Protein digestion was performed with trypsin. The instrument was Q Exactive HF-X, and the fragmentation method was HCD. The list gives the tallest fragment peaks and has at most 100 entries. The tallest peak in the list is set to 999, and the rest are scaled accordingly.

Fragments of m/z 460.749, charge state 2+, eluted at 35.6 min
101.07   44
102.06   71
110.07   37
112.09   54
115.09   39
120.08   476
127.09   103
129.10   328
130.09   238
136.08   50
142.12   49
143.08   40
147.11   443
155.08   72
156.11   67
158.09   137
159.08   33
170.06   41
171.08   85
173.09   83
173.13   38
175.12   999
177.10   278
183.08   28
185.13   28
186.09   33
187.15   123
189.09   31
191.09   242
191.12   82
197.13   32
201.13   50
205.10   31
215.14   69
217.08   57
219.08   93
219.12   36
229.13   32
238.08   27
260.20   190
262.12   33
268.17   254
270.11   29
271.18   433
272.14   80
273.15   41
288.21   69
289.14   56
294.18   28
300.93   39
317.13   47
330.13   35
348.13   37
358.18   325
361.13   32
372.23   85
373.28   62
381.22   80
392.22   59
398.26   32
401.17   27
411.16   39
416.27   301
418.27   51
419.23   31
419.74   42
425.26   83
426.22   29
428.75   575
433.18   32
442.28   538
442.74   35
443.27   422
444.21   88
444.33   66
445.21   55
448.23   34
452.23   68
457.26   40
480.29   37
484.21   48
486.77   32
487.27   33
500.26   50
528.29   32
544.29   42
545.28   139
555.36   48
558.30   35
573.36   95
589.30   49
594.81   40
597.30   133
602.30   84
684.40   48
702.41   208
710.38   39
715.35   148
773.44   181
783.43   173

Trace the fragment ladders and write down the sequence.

From precursor m/z 460.749 and charge 2+, the neutral mass comes to 919.483 Da.

y ladder, read from the C-terminal end, beginning with water plus a proton (19.018):
y1 147.11: +128.09 = K
y2 260.20: +113.09 = L/I
y3 373.28: +113.08 = L/I
y4 444.33: +71.05 = A
y5 573.36: +129.03 = E
y6 702.41: +129.05 = E
y7 773.44: +71.03 = A
What is left from the last y ion to MH+: 147.05 = M(+15.99)

b ions in order from the N-terminus, measured from a proton (1.007):
b2 219.08: +218.07 = possibly A + M(+15.99), or M + S
b3 348.13: +129.05 = E

For the matched peptide, M(+15.99)AEEALLK, the calculated mass is 919.468 Da. The steps do not tell L from I, so the letters chosen there are not shown by the ladders.

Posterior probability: 99%
Annotated peaks:
102.06 → immonium E
129.10 → y1-H2O
130.09 → y1-NH3
147.11 → y1
155.08 → b2-CH4SO
191.09 → a2
219.08 → b2
260.20 → y2
348.13 → b3
373.28 → y3
428.75 → precursor-CH4SO(2+)
444.33 → y4
452.23 → precursor-NH3(2+)
484.21 → b5-CH4SO
555.36 → y5-H2O
573.36 → y5
597.30 → b6-CH4SO
684.40 → y6-H2O
702.41 → y6
710.38 → b7-CH4SO
773.44 → y7